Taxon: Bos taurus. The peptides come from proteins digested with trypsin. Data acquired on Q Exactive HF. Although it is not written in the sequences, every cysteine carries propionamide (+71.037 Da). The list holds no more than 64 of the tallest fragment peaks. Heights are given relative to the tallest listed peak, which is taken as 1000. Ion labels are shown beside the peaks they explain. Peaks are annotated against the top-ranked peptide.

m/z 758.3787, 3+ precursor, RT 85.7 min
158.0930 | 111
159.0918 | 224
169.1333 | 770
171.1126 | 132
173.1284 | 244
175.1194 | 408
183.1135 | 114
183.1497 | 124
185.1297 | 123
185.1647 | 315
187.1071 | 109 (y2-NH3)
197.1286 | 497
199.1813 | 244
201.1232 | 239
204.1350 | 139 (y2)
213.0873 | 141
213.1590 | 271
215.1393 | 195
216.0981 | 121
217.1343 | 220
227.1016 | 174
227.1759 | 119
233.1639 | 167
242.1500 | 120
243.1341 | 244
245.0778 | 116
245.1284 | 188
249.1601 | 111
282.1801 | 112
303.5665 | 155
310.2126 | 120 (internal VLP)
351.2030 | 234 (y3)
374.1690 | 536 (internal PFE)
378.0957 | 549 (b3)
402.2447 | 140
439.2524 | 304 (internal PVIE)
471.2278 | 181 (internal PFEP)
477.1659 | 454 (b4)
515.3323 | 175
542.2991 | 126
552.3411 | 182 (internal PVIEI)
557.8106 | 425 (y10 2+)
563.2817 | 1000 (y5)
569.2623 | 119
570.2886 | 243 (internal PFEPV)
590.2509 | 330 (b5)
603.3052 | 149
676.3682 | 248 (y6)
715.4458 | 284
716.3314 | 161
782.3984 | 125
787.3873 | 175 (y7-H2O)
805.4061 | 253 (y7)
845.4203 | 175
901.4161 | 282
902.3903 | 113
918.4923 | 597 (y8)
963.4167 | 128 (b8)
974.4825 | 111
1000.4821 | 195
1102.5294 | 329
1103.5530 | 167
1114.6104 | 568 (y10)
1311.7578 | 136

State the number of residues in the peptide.
20 residues long.

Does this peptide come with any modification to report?
Yes (oxidation on M3).

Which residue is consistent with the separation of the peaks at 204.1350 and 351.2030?
A gap of 147.0680 fits phenylalanine (F), residue mass 147.0684.

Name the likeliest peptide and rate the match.
* DDM(+15.99)VLPFEPVPVIEIPDFGK (probable, 90%)

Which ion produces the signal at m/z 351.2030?
m/z 351.2030 corresponds to y3, i.e. the last 3 residues (FGK), charge 1+.

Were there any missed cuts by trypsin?
No missed sites.